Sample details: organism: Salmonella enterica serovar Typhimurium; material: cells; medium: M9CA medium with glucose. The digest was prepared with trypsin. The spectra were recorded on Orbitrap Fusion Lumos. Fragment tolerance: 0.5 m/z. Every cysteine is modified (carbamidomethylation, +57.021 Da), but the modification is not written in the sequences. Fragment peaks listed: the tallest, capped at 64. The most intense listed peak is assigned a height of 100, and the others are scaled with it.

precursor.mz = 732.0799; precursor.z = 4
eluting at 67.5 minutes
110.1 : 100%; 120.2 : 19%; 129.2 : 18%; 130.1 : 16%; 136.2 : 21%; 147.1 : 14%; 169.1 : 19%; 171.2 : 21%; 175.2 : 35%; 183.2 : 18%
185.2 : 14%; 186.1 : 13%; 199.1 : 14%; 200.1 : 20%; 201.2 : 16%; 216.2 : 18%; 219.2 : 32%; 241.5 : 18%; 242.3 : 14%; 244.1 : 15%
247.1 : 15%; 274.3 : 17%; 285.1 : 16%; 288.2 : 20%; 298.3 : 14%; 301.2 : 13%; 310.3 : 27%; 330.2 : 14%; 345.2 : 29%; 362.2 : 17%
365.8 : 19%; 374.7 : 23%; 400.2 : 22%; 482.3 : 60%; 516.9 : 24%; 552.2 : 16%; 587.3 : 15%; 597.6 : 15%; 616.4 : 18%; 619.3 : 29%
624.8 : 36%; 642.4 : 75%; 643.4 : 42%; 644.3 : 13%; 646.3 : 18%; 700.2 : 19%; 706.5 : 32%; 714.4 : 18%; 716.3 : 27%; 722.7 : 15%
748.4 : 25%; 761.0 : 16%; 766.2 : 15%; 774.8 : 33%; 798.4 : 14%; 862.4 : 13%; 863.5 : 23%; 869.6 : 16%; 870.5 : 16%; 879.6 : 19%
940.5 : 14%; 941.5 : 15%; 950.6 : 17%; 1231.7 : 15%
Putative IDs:
#1 M(ox)VDFHGWMM(ox)PLHYGSQLDEHHAVR, 50%
#2 M(ox)VDFHGWM(ox)MPLHYGSQIDEHHAVR, 25%
#3 M(ox)VDFHGWMM(ox)PLHYGSQIDEHHAVR, 25%
Fragment matches, taking the likeliest candidate:
ion	m/z
y1	175.2
y2	274.3
y3	345.2
y4	482.3
y5	619.3
y5 2+	310.3
y6	748.4
y6 2+	374.7
y7	863.5
y11 2+	624.8
y12 2+	706.5
y13 2+	774.8
y19 3+	761.0
b2	247.1
b3	362.2
b5	646.3
a2	219.2
H immonium	110.1
F immonium	120.2
Y immonium	136.2